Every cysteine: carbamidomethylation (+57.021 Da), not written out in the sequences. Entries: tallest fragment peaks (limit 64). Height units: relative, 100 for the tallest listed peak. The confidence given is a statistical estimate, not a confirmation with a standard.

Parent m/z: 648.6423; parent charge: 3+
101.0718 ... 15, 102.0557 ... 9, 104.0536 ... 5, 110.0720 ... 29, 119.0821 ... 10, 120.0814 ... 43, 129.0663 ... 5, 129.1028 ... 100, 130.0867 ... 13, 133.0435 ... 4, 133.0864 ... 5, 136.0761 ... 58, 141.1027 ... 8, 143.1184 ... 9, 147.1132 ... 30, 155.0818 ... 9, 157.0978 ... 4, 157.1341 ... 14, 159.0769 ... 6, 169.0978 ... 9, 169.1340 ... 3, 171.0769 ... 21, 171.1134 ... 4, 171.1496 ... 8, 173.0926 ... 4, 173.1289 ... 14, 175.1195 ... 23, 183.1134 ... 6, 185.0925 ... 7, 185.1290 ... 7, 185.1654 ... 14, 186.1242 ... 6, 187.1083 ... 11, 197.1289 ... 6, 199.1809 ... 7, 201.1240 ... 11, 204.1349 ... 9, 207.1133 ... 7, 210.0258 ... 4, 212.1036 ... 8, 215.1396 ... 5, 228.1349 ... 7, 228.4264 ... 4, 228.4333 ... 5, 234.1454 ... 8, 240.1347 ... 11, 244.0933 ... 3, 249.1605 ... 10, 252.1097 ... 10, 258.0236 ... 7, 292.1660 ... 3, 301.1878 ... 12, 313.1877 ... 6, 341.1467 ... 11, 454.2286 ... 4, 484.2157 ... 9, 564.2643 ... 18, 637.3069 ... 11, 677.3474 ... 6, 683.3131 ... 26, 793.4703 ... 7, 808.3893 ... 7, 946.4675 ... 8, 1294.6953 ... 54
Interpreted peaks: 147.1132 [y1 +K] | 234.1454 [y2 +S] | 564.2643 [y6] | 677.3474 [y7 +L] | 808.3893 [y8 +M] | 683.3131 [b6] | 129.1028 [y1-18] | 130.0867 [y1-17] | 101.0718 [Imm-Q] | 102.0557 [Imm-E] | 104.0536 [Imm-M]
First choice: RDPEGQPGGELMLGGTDSK (90%)
Modifications: none
Chemical formula: C79H130N24O31S
Calculated mass: 1942.9055 Da
Precursor neutral mass: 1942.905 Da
Residues whose order the peaks leave open: R1-Q6, P7-L11, G14-D17

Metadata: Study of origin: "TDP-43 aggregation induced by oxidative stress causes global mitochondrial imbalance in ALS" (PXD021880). The sample under study is from Mus musculus. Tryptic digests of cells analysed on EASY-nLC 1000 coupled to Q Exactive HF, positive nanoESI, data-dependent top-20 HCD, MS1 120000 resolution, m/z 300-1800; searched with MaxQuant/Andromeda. The proteins had been digested by trypsin. Mass spectrometer used: Q Exactive HF. Fragments with a clear isotope pattern were recalculated as singly charged ions.